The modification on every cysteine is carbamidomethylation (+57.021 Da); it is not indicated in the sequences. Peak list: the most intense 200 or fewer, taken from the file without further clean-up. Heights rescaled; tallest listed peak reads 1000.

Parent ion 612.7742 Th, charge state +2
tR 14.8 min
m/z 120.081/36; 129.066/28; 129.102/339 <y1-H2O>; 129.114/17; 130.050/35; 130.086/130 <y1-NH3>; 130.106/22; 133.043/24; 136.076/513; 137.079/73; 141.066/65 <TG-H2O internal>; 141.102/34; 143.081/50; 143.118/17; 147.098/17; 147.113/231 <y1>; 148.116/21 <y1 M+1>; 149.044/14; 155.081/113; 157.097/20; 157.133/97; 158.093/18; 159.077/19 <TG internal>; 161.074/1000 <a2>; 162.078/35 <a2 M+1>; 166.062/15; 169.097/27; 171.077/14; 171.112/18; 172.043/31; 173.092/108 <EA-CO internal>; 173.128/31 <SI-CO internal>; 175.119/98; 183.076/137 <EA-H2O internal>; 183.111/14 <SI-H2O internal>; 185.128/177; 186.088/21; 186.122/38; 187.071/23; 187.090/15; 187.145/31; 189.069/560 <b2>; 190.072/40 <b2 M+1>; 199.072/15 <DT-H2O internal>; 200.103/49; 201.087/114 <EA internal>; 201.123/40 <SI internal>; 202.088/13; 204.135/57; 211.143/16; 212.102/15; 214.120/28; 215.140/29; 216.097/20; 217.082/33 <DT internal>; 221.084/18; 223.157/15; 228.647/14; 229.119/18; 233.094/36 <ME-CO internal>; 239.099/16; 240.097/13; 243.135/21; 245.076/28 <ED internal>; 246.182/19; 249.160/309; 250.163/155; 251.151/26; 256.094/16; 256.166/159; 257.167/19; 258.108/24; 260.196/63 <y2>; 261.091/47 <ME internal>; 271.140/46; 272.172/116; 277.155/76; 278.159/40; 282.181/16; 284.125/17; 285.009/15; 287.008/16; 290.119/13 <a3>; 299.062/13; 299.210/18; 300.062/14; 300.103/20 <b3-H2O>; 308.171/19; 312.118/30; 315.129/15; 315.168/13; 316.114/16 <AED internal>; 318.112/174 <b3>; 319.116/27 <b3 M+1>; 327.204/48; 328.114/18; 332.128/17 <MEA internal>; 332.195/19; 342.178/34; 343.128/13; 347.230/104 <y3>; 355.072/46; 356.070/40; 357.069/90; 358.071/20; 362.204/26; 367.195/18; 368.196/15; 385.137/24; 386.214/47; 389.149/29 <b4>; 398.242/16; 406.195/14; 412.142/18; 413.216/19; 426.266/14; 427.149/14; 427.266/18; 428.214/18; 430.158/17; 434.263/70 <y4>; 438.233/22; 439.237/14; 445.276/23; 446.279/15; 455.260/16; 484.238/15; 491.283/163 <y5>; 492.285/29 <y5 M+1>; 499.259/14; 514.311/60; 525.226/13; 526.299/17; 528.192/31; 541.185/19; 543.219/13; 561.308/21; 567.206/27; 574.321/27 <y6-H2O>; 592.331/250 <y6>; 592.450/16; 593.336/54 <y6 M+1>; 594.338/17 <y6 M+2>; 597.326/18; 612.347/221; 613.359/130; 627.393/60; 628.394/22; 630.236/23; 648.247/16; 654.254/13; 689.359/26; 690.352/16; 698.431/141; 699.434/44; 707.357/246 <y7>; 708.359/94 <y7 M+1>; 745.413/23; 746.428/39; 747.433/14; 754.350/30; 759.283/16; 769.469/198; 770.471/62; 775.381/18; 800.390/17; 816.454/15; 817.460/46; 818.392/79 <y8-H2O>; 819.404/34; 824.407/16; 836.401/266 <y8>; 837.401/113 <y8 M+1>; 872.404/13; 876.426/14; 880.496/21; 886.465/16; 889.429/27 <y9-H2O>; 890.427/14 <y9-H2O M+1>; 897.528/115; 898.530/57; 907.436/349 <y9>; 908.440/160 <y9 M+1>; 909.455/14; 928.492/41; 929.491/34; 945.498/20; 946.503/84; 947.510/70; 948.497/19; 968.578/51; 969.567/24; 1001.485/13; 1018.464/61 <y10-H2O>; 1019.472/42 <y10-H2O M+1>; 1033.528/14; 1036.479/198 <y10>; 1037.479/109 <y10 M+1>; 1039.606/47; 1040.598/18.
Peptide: GMEAEDTGSSIK
Certainty: 0.99
Close rivals: none
Molecular formula: C48H81N13O22S; Mass error: -0.1 ppm; Bond coverage: 10 of 11; Residues the ladder does not order: G1-M2

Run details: The peptides result from digestion with trypsin. Instrument = Q Exactive HF; fragmentation = HCD.